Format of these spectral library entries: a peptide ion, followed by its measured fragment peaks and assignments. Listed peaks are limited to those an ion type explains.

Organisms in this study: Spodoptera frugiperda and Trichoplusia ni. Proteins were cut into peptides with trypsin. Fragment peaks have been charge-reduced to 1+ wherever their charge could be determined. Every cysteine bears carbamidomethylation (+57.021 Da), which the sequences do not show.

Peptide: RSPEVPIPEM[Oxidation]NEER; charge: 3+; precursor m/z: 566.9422
mass = 158.092, relInt = 5, annotation = y(1)-NH3
mass = 175.119, relInt = 29, annotation = y(1)
mass = 304.162, relInt = 11, annotation = y(2)
mass = 442.240, relInt = 7, annotation = a(4)
mass = 470.236, relInt = 43, annotation = b(4)
mass = 541.310, relInt = 14, annotation = a(5)
mass = 547.245, relInt = 5, annotation = y(4)
mass = 569.304, relInt = 100, annotation = b(5)
mass = 630.284, relInt = 14, annotation = y(5)-CH4SO
mass = 649.334, relInt = 5, annotation = b(6)-NH3
mass = 666.357, relInt = 11, annotation = b(6)
mass = 694.282, relInt = 6, annotation = y(5)
mass = 751.446, relInt = 31, annotation = a(7)
mass = 759.325, relInt = 11, annotation = y(6)-CH4SO
mass = 779.442, relInt = 13, annotation = b(7)
mass = 823.322, relInt = 7, annotation = y(6)
mass = 856.379, relInt = 68, annotation = y(7)-CH4SO
mass = 920.377, relInt = 50, annotation = y(7)
Certainty: 99%

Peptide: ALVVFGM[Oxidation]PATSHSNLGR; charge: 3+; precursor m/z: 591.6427
mass = 110.072, relInt = 8, annotation = immonium H
mass = 120.081, relInt = 24, annotation = immonium F
mass = 141.102, relInt = 4, annotation = internal PA-CO
mass = 157.134, relInt = 52, annotation = a(2)
mass = 169.097, relInt = 5, annotation = internal PA
mass = 171.149, relInt = 17, annotation = internal VV-CO
mass = 175.119, relInt = 12, annotation = y(1)
mass = 185.129, relInt = 60, annotation = b(2)
mass = 199.144, relInt = 8, annotation = internal VV
mass = 205.065, relInt = 6, annotation = internal GM[Oxidation]
mass = 205.097, relInt = 8, annotation = internal FG
mass = 219.149, relInt = 8, annotation = internal VF-CO
mass = 232.140, relInt = 4, annotation = y(2)
mass = 247.144, relInt = 5, annotation = internal VF
mass = 284.197, relInt = 27, annotation = b(3)
mass = 304.166, relInt = 18, annotation = internal VFG
mass = 352.132, relInt = 10, annotation = internal FGM[Oxidation]
mass = 546.300, relInt = 11, annotation = y(5)
mass = 683.358, relInt = 12, annotation = y(6)
mass = 770.390, relInt = 15, annotation = y(7)
mass = 871.438, relInt = 22, annotation = y(8)
mass = 942.476, relInt = 12, annotation = y(9)
mass = 1021.516, relInt = 10, annotation = y(10)-H2O
mass = 1039.528, relInt = 100, annotation = y(10)
mass = 1122.565, relInt = 7, annotation = y(11)-CH4SO
mass = 1179.588, relInt = 12, annotation = y(12)-CH4SO
mass = 1186.565, relInt = 4, annotation = y(11)
mass = 1243.580, relInt = 6, annotation = y(12)
mass = 1326.655, relInt = 15, annotation = y(13)-CH4SO
mass = 1390.655, relInt = 5, annotation = y(13)
mass = 1425.720, relInt = 5, annotation = y(14)-CH4SO
Certainty: 99%

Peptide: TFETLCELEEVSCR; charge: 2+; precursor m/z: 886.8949
mass = 120.081, relInt = 19, annotation = immonium F
mass = 133.043, relInt = 9, annotation = immonium C(cam)
mass = 175.119, relInt = 20, annotation = y(1)
mass = 187.144, relInt = 7, annotation = internal TL-CO
mass = 197.129, relInt = 5, annotation = internal TL-H2O
mass = 213.087, relInt = 14, annotation = internal ET-H2O
mass = 215.139, relInt = 7, annotation = internal TL
mass = 221.129, relInt = 100, annotation = a(2)
mass = 231.098, relInt = 6, annotation = internal ET
mass = 249.124, relInt = 51, annotation = b(2)
mass = 274.123, relInt = 3, annotation = internal LC
mass = 277.119, relInt = 9, annotation = internal FE
mass = 290.081, relInt = 9, annotation = internal CE
mass = 318.122, relInt = 4, annotation = y(2)-NH3
mass = 335.150, relInt = 9, annotation = y(2)
mass = 360.155, relInt = 11, annotation = b(3)-H2O
mass = 378.166, relInt = 21, annotation = b(3)
mass = 403.164, relInt = 9, annotation = internal LCE
mass = 405.156, relInt = 7, annotation = y(3)-NH3
mass = 422.182, relInt = 34, annotation = y(3)
mass = 461.203, relInt = 16, annotation = b(4)-H2O
mass = 479.215, relInt = 9, annotation = b(4)
mass = 521.250, relInt = 23, annotation = y(4)
mass = 574.289, relInt = 5, annotation = b(5)-H2O
mass = 650.292, relInt = 27, annotation = y(5)
mass = 761.319, relInt = 5, annotation = y(6)-H2O
mass = 779.335, relInt = 34, annotation = y(6)
mass = 892.419, relInt = 34, annotation = y(7)
mass = 1003.445, relInt = 9, annotation = y(8)-H2O
mass = 1021.461, relInt = 34, annotation = y(8)
mass = 1181.493, relInt = 85, annotation = y(9)
mass = 1294.578, relInt = 31, annotation = y(10)
mass = 1395.627, relInt = 31, annotation = y(11)
mass = 1506.669, relInt = 4, annotation = y(12)-H2O
mass = 1524.664, relInt = 17, annotation = y(12)
Certainty: 99%